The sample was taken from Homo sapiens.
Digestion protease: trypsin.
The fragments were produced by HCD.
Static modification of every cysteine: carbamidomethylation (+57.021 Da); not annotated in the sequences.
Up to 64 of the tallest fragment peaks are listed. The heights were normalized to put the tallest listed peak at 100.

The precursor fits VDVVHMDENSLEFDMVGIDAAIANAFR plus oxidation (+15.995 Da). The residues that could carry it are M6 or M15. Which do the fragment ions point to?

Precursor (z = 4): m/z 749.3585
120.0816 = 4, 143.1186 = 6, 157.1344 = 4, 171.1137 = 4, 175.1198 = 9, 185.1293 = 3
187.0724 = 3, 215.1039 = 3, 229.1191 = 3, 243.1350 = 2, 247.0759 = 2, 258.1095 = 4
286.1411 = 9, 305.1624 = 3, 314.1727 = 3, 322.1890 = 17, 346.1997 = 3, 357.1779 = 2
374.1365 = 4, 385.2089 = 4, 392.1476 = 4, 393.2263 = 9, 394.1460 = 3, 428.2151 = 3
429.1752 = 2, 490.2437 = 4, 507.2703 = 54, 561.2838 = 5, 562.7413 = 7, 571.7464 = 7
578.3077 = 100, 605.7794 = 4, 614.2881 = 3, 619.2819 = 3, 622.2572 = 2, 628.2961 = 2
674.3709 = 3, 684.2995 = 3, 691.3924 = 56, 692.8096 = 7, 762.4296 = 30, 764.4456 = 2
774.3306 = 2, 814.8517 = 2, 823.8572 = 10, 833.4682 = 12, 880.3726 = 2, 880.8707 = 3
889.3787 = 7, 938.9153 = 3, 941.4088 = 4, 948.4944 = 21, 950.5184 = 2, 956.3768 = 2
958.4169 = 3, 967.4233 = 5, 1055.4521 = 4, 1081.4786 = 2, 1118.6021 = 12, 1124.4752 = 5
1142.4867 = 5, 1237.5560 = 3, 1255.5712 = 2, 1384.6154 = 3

b10²⁺ at 571.7464, b12²⁺ at 692.8096 and b14²⁺ at 823.8572 will fit M6 but will not fit M15. The modification lies on M6, hence VDVVHM(+15.99)DENSLEFDMVGIDAAIANAFR.

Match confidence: 99%
What each peak is: immonium F = 120.0816, internal GI-CO = 143.1186, internal AI-CO = 157.1344, internal GI = 171.1137, y1 = 175.1198, internal AI = 185.1293, internal DA = 187.0724, b2 = 215.1039, internal ID = 229.1191, internal LE = 243.1350, internal DM = 247.0759, internal DAA = 258.1095, internal GID = 286.1411, y2-NH3 = 305.1624, b3 = 314.1727, y2 = 322.1890, y6²⁺ = 346.1997, internal GIDA = 357.1779, internal EFD-H2O = 374.1365, internal VGID = 385.2089, internal EFD = 392.1476, y3 = 393.2263, internal FDM = 394.1460, y4-NH3 = 490.2437, y4 = 507.2703, y5-NH3 = 561.2838, b10-H2O²⁺ = 562.7413, b10²⁺ = 571.7464, y5 = 578.3077, b11-H2O²⁺ = 619.2819, y6-NH3 = 674.3709, b12-NH3²⁺ = 684.2995, y6 = 691.3924, b12²⁺ = 692.8096, y7 = 762.4296, b14-H2O²⁺ = 814.8517, b14²⁺ = 823.8572, y8 = 833.4682, b15-H2O²⁺ = 880.3726, b15-NH3²⁺ = 880.8707, b15²⁺ = 889.3787, b16²⁺ = 938.9153, b8 = 941.4088, y9 = 948.4944, b17-H2O²⁺ = 958.4169, b17²⁺ = 967.4233, b9 = 1055.4521, b19²⁺ = 1081.4786, y11 = 1118.6021, b10-H2O = 1124.4752, b10 = 1142.4867, b11-H2O = 1237.5560, b11 = 1255.5712, b12 = 1384.6154